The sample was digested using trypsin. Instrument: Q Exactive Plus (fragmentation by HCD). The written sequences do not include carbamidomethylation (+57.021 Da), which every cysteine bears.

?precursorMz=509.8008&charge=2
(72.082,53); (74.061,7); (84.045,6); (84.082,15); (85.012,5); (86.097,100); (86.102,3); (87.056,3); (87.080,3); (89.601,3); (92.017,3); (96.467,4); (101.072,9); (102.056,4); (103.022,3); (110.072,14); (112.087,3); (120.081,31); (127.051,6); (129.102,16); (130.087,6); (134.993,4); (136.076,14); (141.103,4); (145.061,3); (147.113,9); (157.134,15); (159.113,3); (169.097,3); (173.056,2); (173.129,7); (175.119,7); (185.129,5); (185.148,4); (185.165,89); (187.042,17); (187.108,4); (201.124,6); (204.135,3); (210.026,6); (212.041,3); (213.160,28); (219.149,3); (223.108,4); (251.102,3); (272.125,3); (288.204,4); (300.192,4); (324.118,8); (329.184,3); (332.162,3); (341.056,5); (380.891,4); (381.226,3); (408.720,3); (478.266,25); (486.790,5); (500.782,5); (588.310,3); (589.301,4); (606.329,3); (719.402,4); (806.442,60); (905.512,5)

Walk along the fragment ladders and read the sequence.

Converting the precursor at m/z 509.8008 (2+) to neutral mass gives 1017.587 Da.

y ladder (C-terminus first), start = water + proton (19.018):
y1 147.113: +128.095 = K
y 478.266: +331.153 = unidentified residues
y 606.329: +128.063 = Q
y 806.442: +200.113 = possibly L/I + S, or T + V
y 905.512: +99.070 = V
From the last y ion up to MH+: 113.08 = L/I

b ladder, starting at 1.007 for a proton, read from the N-terminus:
b2 213.160: +212.153 = possibly L/I + V
b3 300.192: +87.032 = S

The complement of y 606.329 lies 113.08 from b 300.192: L/I

Result: LVSLQ<331.153>K, incomplete where a mass is shown. L is written for L/I.

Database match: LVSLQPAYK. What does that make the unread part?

331.153: PAY, 331.153 by calculation
The whole peptide comes to 1017.586 Da, against 1017.587 measured.

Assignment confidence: 0.99
Peak identities: Imm-V at 72.08, Imm-Q-NH3 at 84.05, Imm-K-NH3 at 84.08, Imm-L/I at 86.10, Imm-Q at 101.07, y1-H2O+ at 129.10, y1-NH3+ at 130.09, Imm-Y at 136.08, PA-CO internal at 141.10, y1+ at 147.11, VS-CO internal at 159.11, PA internal at 169.10, SL-CO internal at 173.13, a2+ at 185.17, VS internal at 187.11, SL internal at 201.12, b2+ at 213.16, b3+ at 300.19, SLQ internal at 329.18, PAY internal at 332.16, y4+ at 478.27, y5-NH3+ at 589.30, y5+ at 606.33, y7+ at 806.44, y8+ at 905.51